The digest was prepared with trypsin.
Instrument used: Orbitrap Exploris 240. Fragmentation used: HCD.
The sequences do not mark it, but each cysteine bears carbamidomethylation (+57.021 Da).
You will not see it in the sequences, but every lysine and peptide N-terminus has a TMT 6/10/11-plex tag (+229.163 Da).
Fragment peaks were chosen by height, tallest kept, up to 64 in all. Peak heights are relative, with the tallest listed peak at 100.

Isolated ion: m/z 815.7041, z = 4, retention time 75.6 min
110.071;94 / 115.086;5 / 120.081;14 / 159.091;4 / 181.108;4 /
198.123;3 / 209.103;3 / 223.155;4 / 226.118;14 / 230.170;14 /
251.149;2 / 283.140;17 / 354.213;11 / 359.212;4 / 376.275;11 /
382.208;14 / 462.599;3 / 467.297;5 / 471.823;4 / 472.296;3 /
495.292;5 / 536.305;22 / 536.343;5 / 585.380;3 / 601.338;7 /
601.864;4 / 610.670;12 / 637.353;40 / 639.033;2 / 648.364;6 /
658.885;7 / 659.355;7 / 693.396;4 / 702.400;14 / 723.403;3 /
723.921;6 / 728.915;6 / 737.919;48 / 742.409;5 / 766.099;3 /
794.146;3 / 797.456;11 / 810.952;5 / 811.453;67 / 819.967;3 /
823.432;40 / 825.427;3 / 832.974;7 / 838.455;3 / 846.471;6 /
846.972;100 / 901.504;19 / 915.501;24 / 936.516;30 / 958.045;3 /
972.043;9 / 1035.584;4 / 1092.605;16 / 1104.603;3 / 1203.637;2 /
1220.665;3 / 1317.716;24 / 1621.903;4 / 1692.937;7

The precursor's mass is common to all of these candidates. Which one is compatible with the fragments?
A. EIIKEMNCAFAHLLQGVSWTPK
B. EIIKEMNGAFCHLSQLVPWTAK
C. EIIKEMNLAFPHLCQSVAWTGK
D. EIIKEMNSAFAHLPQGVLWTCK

EIIKEMNSAFAHLPQGVLWTCK, choice D.

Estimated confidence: near certain
Peak identities: 846.972 b11(2+) | 110.071 imm H | 811.453 b10(2+) | 737.919 b9(2+) | 823.432 y4 | 637.353 y3 | 936.516 y5 | 915.501 b12(2+) | 1317.716 y9 | 536.305 y2 | 283.140 internal-PQG | 1092.605 y7 | 382.208 internal-PQGV | 702.400 b8(2+) | 226.118 internal-PQ | 230.170 cleaved tag | 120.081 imm F | 610.670 b12(3+) | 376.275 y1 | 972.043 b13(2+) | 1692.937 b11 | 658.885 b7(2+) | 659.355 y9(2+) | 648.364 b13(3+) | 728.915 b9-H2O(2+) | 742.409 b16(3+) | 495.292 internal-PQGVL | 536.343 b5(2+) | 810.952 y12-H2O(2+) | 601.864 b6(2+) | 181.108 internal-AH-CO | 159.091 imm W | 1035.584 y6 | 471.823 b4(2+) | 223.155 internal-HL-CO | 1621.903 b10 | 359.212 b1 | 693.396 b8-H2O(2+) | 1220.665 y8 | 198.123 internal-PQ-CO | 723.403 b15(3+) | 1104.603 b16-NH3(2+) | 585.380 b3 | 472.296 b2 | 209.103 internal-AH | 838.455 b11-NH3(2+) | 251.149 internal-HL | 1203.637 y8-NH3